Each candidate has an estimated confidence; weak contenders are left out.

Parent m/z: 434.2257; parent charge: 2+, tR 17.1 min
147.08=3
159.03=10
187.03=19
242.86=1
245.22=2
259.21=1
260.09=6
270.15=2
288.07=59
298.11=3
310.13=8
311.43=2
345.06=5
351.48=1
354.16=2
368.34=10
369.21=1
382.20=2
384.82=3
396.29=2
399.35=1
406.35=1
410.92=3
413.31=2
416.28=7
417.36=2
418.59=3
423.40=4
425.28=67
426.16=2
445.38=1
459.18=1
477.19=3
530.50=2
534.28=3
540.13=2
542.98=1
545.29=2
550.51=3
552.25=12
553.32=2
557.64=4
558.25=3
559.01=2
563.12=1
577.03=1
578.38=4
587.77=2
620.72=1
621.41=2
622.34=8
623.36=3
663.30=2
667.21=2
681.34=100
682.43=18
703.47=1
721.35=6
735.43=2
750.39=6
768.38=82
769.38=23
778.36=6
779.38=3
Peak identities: 147.08 [y1]; 159.03 [a2]; 187.03 [b2]; 288.07 [a3]; 298.11 [b3-H2O]; 310.13 [y2]; 384.82 [y6 2+]; 423.40 [y3]; 425.28 [precursor-H2O 2+]; 534.28 [y4-H2O]; 552.25 [y4]; 553.32 [y4 iso1]; 558.25 [b5]; 681.34 [y5]; 682.43 [y5 iso1]; 721.35 [b6]; 750.39 [y6-H2O]; 768.38 [y6]; 769.38 [y6 iso1]
Best match: VSEELYK
Probability correct: 99%
Mods: none
Molecular formula: C39H62N8O14
Cleavages seen: 6 of 6
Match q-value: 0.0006
Precursor neutral mass: 866.437 Da
Termini: one end was not made by the enzyme

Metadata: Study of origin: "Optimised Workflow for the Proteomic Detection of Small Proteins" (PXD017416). Derived from Bacillus subtilis subsp. subtilis str. 168. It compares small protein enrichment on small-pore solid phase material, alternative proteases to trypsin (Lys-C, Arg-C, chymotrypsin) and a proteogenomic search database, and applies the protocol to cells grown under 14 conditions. Recorded for this sample: strain: 168 trp+; material: cells (intracellular proteins); extract: Lys-C digest; method: LTQ Orbitrap Elite, CID. Protein digestion was performed with trypsin. The method of fragmentation was CID. Expect fragment mass errors of up to 0.5 m/z.